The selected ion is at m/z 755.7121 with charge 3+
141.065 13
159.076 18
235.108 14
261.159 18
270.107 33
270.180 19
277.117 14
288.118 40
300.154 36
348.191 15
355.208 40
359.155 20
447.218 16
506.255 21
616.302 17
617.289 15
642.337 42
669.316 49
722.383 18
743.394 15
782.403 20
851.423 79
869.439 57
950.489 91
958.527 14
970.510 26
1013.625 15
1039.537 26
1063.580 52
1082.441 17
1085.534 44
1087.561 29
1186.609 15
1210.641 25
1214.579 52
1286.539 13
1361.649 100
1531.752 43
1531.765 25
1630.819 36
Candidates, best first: not identified

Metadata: The biological source of the sample is Homo sapiens. Sample details: strain: HCT116; material: cells; treatment: doxorubicin and biotin; dose: doxorubicin 1 µM; biotin 50 µM; time: 24 h; medium: McCoy's 5A with dialyzed FBS; extract: streptavidin enrichment of biotinylated proteins. The digestion used trypsin. Note that the instrument was Q Exactive. Peaks come from MaxQuant's processed lists, in which most multiply charged fragments are given as 1+.